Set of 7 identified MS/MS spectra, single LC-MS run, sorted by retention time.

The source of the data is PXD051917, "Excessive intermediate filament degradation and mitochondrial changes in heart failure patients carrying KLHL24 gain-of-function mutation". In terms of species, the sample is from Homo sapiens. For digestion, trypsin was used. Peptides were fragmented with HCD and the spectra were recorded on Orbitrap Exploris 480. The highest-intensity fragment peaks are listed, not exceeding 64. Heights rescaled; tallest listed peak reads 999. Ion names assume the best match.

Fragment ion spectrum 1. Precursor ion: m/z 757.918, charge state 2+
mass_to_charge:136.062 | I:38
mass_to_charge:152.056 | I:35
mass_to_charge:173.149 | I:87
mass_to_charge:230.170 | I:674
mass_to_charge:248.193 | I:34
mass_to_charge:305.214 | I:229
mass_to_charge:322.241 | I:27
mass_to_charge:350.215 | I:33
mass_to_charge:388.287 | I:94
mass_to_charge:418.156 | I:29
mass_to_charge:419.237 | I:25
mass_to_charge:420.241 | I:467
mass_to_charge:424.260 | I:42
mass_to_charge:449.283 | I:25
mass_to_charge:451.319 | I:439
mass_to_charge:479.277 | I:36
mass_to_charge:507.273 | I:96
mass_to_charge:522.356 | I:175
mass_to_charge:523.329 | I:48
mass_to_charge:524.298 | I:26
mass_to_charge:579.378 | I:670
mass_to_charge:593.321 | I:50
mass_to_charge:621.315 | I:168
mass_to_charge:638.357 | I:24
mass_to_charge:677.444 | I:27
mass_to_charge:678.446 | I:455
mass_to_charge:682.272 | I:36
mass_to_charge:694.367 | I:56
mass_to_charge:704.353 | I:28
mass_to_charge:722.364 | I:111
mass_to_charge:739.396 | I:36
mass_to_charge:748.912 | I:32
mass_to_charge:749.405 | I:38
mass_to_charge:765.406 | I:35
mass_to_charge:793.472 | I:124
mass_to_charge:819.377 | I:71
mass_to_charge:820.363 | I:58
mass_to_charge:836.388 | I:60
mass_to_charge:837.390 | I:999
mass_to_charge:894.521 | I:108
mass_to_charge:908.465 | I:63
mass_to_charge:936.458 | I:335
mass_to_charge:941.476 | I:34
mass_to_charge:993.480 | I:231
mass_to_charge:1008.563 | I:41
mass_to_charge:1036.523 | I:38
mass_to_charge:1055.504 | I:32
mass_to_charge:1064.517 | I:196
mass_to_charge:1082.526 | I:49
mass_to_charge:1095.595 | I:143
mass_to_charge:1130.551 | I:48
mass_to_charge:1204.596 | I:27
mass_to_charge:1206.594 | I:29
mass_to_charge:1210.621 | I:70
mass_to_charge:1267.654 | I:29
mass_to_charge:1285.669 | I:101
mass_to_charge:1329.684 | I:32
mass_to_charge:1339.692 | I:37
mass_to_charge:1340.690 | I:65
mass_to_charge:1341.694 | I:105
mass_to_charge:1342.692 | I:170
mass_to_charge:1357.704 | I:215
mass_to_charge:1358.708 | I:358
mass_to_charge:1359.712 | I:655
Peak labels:
ion	m/z
y1 +K[TMTpro]	451.319
y2 +A	522.356
y3 +G	579.378
y4 +V	678.446
y5 +D	793.472
y6 +T	894.521
y7 +N	1008.563
y8 +S	1095.595
b1 +[TMTpro]-D	420.241
b2 +S	507.273
b3 +N	621.315
b4 +T	722.364
b5 +D	837.390
b6 +V	936.458
b7 +G	993.480
b8 +A	1064.517
b4-H2O	704.353
b5-H2O	819.377
b5-NH3	820.363
a2	479.277
a3	593.321
a4	694.367
a6	908.465
a8	1036.523
prec-H2O²⁺	748.912
prec-NH3²⁺	749.405
int. SNTD	418.156
cleaved tag	305.214
Interpretation: [TMTpro]-DSNTDVGAK[TMTpro] [confident]
PTMs: a TMTpro tag on the N-terminus and a TMTpro tag on K9; Molecular formula: C51[13C]14H109N13[15N]4O23; Protein match: Phenylalanine--tRNA ligase beta subunit (FARSB, Q9NSD9)

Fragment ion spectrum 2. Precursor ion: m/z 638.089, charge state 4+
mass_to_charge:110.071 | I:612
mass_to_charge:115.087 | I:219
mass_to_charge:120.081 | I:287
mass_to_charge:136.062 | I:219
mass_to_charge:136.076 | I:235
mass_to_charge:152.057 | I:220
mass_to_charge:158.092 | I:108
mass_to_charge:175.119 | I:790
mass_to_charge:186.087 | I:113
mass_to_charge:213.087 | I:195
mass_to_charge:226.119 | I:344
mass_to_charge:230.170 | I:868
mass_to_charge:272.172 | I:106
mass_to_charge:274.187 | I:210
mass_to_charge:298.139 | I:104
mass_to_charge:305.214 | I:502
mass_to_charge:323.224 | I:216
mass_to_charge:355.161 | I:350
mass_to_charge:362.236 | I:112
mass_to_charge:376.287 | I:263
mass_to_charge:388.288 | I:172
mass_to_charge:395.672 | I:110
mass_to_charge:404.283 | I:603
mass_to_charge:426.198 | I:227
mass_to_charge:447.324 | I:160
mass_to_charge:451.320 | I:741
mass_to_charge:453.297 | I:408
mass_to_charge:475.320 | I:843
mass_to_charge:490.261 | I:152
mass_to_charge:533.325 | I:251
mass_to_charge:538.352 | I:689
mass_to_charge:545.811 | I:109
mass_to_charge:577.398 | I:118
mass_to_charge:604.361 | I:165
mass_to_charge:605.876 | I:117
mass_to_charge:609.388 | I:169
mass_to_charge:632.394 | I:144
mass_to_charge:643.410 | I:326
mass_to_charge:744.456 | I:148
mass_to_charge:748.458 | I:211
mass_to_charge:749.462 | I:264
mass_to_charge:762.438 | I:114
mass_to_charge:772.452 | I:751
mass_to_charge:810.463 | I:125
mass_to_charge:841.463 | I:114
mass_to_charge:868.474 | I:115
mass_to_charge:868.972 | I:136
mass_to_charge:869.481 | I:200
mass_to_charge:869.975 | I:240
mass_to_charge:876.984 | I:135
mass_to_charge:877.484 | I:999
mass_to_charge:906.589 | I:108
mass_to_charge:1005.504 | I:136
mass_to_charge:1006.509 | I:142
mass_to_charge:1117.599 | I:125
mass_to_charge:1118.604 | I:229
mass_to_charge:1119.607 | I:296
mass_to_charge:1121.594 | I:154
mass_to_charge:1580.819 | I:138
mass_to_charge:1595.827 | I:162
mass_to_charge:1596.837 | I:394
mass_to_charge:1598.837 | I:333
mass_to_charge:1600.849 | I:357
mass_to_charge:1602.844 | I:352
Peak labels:
ion	m/z
y1 +K[TMTpro]	451.320
y2 +S	538.352
y3 +A	609.388
y6 +GGS	810.463
b1 +[TMTpro]-V	404.283
b2 +A	475.320
b4 +PA	643.410
b5 +E	772.452
a1	376.287
a2	447.324
a5	744.456
int. AGG	186.087
int. PAE	298.139
int. EPQ	355.161
int. AEPQ	426.198
cleaved tag	305.214
Interpretation: [TMTpro]-VAPAEPQEAPDSTAAGGSASK[TMTpro] [fairly confident]
PTMs: a TMTpro tag on the N-terminus and a TMTpro tag on K21; Molecular formula: C96[13C]14H179N25[15N]4O39; Protein match: Triokinase/FMN cyclase (TKFC, Q3LXA3)

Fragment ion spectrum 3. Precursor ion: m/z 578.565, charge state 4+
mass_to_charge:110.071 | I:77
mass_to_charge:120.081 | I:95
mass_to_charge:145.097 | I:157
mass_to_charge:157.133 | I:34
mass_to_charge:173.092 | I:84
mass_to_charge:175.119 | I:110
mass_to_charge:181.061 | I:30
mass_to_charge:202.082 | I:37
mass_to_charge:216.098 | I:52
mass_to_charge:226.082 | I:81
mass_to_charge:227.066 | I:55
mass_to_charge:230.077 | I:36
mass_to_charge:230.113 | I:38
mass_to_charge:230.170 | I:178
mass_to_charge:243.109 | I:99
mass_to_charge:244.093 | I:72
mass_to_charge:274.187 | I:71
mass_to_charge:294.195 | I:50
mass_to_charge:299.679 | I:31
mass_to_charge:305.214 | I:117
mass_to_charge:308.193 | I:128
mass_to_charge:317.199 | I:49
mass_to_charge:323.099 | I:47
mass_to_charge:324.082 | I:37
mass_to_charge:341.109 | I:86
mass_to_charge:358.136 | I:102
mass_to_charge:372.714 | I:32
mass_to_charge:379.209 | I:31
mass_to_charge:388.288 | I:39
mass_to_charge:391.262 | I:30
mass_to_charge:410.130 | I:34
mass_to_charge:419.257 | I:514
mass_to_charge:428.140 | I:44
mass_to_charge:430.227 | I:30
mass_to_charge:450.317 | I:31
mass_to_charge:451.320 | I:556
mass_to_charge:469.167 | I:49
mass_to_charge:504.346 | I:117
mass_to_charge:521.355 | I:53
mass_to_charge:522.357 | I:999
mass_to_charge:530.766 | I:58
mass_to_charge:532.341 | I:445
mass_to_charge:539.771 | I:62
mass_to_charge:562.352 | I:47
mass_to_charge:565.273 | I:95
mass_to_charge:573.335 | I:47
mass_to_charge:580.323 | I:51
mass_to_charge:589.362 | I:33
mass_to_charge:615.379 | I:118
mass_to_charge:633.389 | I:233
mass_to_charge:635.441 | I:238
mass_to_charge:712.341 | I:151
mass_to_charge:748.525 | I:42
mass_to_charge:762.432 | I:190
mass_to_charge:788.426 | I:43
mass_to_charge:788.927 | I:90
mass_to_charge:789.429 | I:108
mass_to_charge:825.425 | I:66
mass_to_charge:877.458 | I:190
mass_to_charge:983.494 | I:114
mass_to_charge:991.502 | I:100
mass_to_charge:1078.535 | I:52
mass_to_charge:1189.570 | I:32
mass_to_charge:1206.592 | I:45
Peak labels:
ion	m/z
y1 +K[TMTpro]	451.320
y2 +A	522.357
y3 +I	635.441
y4 +L	748.525
b1 +[TMTpro]-N	419.257
b2 +L	532.341
b3 +T	633.389
b4 +E	762.432
b5 +D	877.458
b6 +N	991.502
b7 +S	1078.535
b8 +Q	1206.592
b3-H2O	615.379
b8-NH3	1189.570
a1	391.262
a2	504.346
int. NS	202.082
int. SQ	216.098
int. DN	230.077
int. QN	243.109
int. QD	244.093
int. NQD	358.136
cleaved tag	305.214
Interpretation: [TMTpro]-NLTEDNSQNQDLIAK[TMTpro] [confident]
PTMs: a TMTpro tag on the N-terminus and a TMTpro tag on K15; Molecular formula: C85[13C]14H165N23[15N]4O35; Protein match: Ataxin-10 (ATXN10, Q9UBB4)

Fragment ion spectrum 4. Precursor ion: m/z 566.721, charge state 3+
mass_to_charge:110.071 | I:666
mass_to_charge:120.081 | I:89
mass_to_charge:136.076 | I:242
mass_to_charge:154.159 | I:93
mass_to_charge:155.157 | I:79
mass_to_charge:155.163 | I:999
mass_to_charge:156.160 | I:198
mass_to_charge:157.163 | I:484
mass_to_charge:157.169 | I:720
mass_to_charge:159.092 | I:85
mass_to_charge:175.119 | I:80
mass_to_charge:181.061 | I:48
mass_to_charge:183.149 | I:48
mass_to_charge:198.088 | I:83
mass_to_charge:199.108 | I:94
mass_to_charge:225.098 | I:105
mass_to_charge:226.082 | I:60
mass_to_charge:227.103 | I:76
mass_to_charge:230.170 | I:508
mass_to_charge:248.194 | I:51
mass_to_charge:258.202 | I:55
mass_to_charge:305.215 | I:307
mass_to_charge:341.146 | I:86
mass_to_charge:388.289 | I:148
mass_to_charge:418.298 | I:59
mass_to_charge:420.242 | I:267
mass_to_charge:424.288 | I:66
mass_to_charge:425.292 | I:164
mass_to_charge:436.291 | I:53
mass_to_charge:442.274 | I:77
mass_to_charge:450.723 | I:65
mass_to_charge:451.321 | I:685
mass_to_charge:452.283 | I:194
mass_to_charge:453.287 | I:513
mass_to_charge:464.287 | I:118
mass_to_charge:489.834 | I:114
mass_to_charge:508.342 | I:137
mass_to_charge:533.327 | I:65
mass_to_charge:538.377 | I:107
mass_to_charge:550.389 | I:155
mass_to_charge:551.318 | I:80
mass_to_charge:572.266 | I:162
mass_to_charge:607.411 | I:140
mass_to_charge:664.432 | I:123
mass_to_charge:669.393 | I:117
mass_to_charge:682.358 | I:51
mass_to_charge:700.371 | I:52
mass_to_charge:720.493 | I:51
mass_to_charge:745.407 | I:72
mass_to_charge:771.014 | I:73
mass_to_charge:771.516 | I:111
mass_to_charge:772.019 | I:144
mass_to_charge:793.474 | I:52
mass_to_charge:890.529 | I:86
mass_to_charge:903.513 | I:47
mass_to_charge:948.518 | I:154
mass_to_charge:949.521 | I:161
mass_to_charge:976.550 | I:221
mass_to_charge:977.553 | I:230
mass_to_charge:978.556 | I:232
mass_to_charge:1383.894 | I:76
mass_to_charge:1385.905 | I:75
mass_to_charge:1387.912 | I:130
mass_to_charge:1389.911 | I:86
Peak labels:
ion	m/z
y1 +K[TMTpro]	451.321
y2 +V	550.389
y3 +G	607.411
y4 +I	720.493
b3²⁺ +[TMTpro]-K[TMTpro]LQ	489.834
cleaved tag	305.215
Interpretation: [TMTpro]-K[TMTpro]LQIGVK[TMTpro] [fairly confident]
PTMs: a TMTpro tag on the N-terminus, a TMTpro tag on K1 and a TMTpro tag on K7; Molecular formula: C60[13C]21H143N13[15N]6O18; Protein match: Peptidyl-prolyl cis-trans isomerase FKBP2 (FKBP2, P26885)

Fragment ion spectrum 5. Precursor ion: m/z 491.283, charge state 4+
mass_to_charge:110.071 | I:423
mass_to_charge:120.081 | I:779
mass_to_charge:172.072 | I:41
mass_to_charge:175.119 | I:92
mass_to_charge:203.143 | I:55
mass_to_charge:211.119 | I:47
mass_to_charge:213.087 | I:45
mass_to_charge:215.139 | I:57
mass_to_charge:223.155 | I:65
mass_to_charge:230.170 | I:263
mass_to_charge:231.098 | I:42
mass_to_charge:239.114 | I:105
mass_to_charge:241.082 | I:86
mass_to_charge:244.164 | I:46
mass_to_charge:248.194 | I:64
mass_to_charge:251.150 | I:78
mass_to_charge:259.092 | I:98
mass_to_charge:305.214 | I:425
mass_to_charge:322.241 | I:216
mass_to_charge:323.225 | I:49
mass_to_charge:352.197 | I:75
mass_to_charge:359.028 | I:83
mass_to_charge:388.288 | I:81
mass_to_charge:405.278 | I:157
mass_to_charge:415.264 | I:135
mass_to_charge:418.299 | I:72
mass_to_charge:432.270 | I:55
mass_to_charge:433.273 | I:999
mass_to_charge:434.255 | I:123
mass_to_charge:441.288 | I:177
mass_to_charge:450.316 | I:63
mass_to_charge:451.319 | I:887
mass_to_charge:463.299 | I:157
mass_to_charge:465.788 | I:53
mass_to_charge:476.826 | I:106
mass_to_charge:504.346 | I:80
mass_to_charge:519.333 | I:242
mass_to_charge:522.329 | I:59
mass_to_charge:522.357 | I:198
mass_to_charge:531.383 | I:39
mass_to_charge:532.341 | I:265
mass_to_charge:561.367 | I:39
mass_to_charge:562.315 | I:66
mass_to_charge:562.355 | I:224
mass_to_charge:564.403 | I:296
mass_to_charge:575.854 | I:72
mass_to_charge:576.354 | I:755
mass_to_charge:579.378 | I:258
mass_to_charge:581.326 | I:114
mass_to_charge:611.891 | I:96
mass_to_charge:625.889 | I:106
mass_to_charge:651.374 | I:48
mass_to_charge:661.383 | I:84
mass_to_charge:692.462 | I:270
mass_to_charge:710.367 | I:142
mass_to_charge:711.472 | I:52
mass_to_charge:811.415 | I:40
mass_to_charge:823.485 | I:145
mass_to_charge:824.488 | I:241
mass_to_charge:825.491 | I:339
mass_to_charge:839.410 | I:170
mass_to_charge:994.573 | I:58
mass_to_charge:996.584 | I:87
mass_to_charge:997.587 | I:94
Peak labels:
ion	m/z
y1 +K[TMTpro]	451.319
y2 +Q	579.378
y3 +L	692.462
y4²⁺ +H	415.264
y5²⁺ +T	465.788
y6²⁺ +L	522.329
y8²⁺ +EE	651.374
b1 +[TMTpro]-Q	433.273
b2 +V	532.341
b3 +E	661.383
y2-H2O	561.367
y2-NH3	562.355
a1	405.278
a2	504.346
int. LTH	352.197
H immonium	110.071
cleaved tag	305.214
Interpretation: [TMTpro]-QVEEELTHLQK[TMTpro] [confident]
PTMs: a TMTpro tag on the N-terminus and a TMTpro tag on K11; Molecular formula: C74[13C]14H146N18[15N]4O27; Protein match: Isoform 2 of Tropomyosin alpha-4 chain (TPM4, P67936-2)

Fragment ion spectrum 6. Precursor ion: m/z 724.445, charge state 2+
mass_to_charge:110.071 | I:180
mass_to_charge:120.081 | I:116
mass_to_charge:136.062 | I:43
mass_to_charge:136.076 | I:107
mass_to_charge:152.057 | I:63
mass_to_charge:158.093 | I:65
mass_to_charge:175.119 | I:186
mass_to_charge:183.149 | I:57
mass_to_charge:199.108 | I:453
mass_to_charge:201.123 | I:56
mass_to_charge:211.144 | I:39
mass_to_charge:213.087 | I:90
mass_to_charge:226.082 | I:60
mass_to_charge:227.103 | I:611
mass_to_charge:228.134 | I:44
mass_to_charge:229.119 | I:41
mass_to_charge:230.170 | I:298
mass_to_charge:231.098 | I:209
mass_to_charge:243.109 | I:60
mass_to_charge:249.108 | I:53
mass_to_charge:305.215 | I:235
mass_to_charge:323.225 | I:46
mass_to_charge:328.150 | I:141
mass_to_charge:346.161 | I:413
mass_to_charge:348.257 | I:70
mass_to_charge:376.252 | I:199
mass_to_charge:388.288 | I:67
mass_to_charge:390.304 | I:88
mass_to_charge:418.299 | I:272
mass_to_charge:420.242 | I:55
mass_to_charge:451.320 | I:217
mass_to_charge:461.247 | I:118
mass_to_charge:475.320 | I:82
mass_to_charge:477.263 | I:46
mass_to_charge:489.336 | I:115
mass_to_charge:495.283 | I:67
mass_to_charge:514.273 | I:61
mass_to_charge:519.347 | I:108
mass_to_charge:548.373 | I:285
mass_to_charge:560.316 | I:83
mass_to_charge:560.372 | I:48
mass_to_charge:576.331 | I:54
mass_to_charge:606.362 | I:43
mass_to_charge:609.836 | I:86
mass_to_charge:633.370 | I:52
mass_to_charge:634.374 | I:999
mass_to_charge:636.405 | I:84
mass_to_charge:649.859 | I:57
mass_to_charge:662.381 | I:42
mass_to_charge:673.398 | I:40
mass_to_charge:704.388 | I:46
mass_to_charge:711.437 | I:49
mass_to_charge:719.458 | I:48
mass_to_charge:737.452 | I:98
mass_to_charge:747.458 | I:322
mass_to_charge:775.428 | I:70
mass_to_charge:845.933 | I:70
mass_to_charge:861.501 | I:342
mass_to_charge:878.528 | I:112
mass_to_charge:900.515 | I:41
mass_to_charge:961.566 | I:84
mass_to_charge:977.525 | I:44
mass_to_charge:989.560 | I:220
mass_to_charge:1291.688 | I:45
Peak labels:
ion	m/z
y1 +K[TMTpro]	451.320
y2 +P	548.373
y3 +Y	711.437
b1 +[TMTpro]-A	376.252
b2 +L	489.336
b3 +F	636.405
b4 +T	737.452
b5 +Y	900.515
a1	348.257
F immonium	120.081
Y immonium	136.076
cleaved tag	305.215
Interpretation: [TMTpro]-ALFTYPK[TMTpro] [confident]
PTMs: a TMTpro tag on the N-terminus and a TMTpro tag on K7; Molecular formula: C58[13C]14H112N10[15N]4O16; Protein match: Anaphase-promoting complex subunit 16 (ANAPC16, Q96DE5)
Probable co-eluting peptide: [TMTpro]-LTDINQLPET [z=2] - y2 249.108, y3 346.161, b2 519.347, b3 634.374, b4 747.458, b5 861.501, b6 989.560

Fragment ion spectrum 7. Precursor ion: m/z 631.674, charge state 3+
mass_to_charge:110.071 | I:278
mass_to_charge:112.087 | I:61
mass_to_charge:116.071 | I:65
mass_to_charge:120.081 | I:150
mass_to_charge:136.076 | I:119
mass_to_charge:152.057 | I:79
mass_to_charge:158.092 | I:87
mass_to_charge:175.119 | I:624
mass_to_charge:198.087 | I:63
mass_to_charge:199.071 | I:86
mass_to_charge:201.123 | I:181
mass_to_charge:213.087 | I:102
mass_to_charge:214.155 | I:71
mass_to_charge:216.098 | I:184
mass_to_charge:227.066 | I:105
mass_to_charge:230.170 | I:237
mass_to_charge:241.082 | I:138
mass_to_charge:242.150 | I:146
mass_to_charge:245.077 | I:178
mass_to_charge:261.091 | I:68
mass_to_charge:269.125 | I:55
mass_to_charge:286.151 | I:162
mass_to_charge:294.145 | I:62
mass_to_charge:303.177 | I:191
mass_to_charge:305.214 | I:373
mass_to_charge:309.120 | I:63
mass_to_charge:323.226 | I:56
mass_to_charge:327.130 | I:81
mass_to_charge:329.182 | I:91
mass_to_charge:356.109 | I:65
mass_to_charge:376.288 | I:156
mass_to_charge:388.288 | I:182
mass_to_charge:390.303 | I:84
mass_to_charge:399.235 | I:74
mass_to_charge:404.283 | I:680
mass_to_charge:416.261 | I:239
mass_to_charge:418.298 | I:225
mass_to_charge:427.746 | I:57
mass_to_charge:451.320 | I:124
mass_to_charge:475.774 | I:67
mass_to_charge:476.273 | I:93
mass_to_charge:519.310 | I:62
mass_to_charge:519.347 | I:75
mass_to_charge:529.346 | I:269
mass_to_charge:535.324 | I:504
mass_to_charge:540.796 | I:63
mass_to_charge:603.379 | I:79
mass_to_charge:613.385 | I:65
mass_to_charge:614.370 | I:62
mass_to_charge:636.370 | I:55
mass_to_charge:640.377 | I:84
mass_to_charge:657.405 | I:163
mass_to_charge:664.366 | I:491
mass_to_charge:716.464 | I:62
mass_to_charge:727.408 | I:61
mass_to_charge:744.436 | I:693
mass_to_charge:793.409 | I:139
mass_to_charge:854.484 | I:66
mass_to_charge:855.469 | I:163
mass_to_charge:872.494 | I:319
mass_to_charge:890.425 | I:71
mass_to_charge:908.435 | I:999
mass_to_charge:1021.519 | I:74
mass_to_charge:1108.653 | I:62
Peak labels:
ion	m/z
y1 +R	175.119
y2 +Q	303.177
y3 +L	416.261
y4 +L	529.346
y5 +Q	657.405
y6 +S	744.436
y7 +Q	872.494
b1 +[TMTpro]-V	404.283
b2 +M	535.324
b3 +E	664.366
b4 +E	793.409
b5 +D	908.435
b6 +L	1021.519
y1-NH3	158.092
y2-NH3	286.151
y3-NH3	399.235
y5-NH3	640.377
y6-NH3	727.408
y7-H2O	854.484
y7-NH3	855.469
y7-H2O²⁺	427.746
b5-H2O	890.425
a1	376.288
a3	636.370
int. QS-H2O	198.087
int. LQ-CO	214.155
int. QS	216.098
int. ED-H2O	227.066
int. LQ	242.150
int. ED	245.077
int. ME	261.091
int. LQS	329.182
R-NH3 immonium	112.087
cleaved tag	305.214
Interpretation: [TMTpro]-VMEEDLQSQLLQR [confident]
PTMs: a TMTpro tag on the N-terminus; Molecular formula: C74[13C]7H138N20[15N]2O27S; Protein match: 8-oxo-dGDP phosphatase NUDT18 (NUDT18, Q6ZVK8)